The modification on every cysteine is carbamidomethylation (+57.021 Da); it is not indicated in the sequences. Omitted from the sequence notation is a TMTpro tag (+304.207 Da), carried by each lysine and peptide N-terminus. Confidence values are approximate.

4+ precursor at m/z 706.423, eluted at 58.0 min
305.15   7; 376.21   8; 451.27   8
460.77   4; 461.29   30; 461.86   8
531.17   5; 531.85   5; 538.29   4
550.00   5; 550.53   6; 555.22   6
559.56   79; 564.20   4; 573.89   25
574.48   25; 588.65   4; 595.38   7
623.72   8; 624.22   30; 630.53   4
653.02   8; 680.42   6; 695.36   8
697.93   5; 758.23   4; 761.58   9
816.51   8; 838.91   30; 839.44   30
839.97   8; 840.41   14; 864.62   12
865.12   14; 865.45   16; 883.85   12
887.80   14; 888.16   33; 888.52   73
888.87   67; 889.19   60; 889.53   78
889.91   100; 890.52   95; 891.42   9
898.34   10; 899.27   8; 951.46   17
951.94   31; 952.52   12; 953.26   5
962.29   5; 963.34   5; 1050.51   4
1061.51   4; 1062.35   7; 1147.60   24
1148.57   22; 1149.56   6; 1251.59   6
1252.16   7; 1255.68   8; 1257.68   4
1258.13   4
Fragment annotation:
* 559.56 = y13 3+ or b8 3+
* 951.94 = y16 2+
* 461.29 = a2 or b3 2+
* 624.22 = b10 3+
* 839.44 = y13 2+
* 573.89 = b6 2+
* 574.48 = y11 2+
* 1147.60 = y11
* 1148.57 = y11 isotope
* 865.45 = y14-H2O 2+
* 883.85 = b18 3+
* 376.21 = b1
* 305.15 = y2-NH3
* 680.42 = y6
* 1050.51 = y10
ID: AIKPGAPKPPSGEGTVTFR
Confidence: firm
Mods: only the fixed ones; Monoisotopic mass: 2821.6636 Da; Explained intensity: 30%; Cleavages seen: 8 of 18; Residues whose order the peaks leave open: I2-K3, P4-A6, P7-K8, S11-E13, G14-F18

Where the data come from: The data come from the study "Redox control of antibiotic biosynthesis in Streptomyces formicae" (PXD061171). The biological source of the sample is Streptomyces formicae. Experimental condition: material: whole-cell biomass; medium: SFM agar; time: 5 days growth. The enzyme used for digestion was trypsin. The measurements used Orbitrap Eclipse as the mass spectrometer and CID for fragmentation. Fragment masses are of low resolution, good to about 0.5 m/z.